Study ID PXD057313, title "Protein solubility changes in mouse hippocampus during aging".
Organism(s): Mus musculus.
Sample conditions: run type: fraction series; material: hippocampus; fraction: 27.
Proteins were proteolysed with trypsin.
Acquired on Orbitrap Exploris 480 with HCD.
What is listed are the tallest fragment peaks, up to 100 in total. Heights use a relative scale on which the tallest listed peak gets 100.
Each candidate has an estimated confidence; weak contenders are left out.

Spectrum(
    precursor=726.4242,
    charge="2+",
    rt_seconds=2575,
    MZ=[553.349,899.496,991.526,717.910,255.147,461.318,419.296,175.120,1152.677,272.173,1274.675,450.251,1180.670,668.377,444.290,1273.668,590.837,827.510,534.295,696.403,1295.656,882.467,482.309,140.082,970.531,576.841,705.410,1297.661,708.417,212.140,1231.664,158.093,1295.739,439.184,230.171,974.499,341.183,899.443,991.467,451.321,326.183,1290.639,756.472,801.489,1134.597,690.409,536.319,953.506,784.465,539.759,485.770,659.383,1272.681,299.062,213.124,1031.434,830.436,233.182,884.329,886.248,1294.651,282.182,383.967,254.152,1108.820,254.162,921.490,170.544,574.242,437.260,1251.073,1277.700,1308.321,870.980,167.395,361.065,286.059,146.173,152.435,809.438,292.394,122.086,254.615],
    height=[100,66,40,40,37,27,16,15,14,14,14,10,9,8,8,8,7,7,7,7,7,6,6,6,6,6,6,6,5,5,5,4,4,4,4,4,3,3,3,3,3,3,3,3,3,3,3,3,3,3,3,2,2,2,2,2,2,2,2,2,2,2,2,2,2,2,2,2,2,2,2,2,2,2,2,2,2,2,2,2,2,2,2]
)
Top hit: [+304.2071]-RPPEDAPLPR
Match probability: 0.99
Other contenders: nothing close
Modifications: a TMTpro tag on the N-terminus
Molecular formula: C58[13C]7H107N17[15N]2O18
Backbone bonds with an ion: 7 of 9
Protein: Immunoglobulin-like domain-containing receptor 2 (Ildr2, B5TVM2)
Organism: Mus musculus
Neutral mass: 1450.834 Da
Peak assignments: 175.12 [y(1)]; 272.17 [y(2)]; 482.31 [y(4)]; 553.35 [y(5)]; 668.38 [y(6)]; 991.53 [y(9)]; 461.32 [b(1)]; 784.47 [b(4)]; 899.50 [b(5)]; 450.25 [b(5)^2+]; 970.53 [b(6)]; 485.77 [b(6)^2+]; 534.30 [b(7)^2+]; 1180.67 [b(8)]; 590.84 [b(8)^2+]; 158.09 [y(1)-NH3]; 254.16 [y(2)-H2O]; 255.15 [y(2)-NH3]; 536.32 [y(5)-NH3]; 974.50 [y(9)-NH3]; 882.47 [b(5)-NH3]; 953.51 [b(6)-NH3]; 756.47 [a(4)]; 1152.68 [a(8)]; 717.91 [precursor-NH3^2+]; 282.18 [int. APL]; 439.18 [int. PPED]